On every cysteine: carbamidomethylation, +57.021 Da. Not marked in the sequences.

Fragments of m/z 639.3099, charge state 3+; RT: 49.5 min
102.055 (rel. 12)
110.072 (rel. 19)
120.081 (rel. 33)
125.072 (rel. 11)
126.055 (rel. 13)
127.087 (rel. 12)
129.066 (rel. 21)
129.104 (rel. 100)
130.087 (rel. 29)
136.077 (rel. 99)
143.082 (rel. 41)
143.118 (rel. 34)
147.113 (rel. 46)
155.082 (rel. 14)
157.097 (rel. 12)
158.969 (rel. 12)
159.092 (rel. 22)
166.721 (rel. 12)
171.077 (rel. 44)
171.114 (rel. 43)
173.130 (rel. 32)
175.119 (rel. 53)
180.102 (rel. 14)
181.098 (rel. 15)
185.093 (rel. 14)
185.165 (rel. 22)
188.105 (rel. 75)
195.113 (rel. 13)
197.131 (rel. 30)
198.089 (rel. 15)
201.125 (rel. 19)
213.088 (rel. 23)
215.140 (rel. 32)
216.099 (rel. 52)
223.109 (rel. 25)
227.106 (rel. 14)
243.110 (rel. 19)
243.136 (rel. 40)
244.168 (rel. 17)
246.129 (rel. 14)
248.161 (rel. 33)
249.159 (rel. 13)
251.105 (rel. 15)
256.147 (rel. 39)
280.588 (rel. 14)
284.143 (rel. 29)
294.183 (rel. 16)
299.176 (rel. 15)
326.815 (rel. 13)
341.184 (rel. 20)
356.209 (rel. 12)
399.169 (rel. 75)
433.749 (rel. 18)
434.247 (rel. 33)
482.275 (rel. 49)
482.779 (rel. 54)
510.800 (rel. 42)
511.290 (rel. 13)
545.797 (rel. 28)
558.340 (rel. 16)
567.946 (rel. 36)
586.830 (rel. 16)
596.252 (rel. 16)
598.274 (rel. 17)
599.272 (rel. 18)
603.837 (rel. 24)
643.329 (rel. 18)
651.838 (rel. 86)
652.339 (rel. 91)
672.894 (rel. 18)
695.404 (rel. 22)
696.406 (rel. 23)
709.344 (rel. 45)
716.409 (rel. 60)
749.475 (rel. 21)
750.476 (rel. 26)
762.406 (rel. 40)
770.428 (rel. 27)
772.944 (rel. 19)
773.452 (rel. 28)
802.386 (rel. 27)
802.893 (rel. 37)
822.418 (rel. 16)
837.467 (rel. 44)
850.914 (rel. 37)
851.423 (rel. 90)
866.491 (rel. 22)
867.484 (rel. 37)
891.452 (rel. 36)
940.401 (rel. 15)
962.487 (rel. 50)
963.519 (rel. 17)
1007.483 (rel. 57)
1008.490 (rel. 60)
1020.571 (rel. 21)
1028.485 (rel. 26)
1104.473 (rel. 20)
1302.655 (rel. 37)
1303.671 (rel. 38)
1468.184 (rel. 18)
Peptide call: NTPWDPDKAESANELTK (99%)
Modified residues: none
Elemental formula: C82H126N22O31
Calculated mass: 1914.8959 Da
Error: +6.2 ppm
Explained intensity: 37%
Precursor neutral mass: 1914.908 Da
Annotated peaks: {"immonium E": 102.055, "y1-H2O": 129.104, "y1-NH3": 130.087, "y1": 147.113, "immonium W": 159.092, "a2": 188.105, "b2-H2O": 198.089, "b2": 216.099, "y2": 248.161, "internal PDK": 341.184, "internal PWD": 399.169, "y10(2+)": 545.797, "b5-H2O": 596.252, "y12-NH3(2+)": 643.329, "y12(2+)": 651.838, "y12(2+) M+1": 652.339, "y13(2+)": 709.344, "y7": 762.406, "y14(2+)": 802.386, "y14(2+) M+1": 802.893, "y15(2+)": 850.914, "y8": 891.452, "y9": 962.487, "b9-H2O": 1007.483, "b9-H2O M+1": 1008.490, "y12": 1302.655}

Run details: Peptides were produced with trypsin as the protease. The fragmentation method was HCD, and the measurements were made on Orbitrap Fusion Lumos.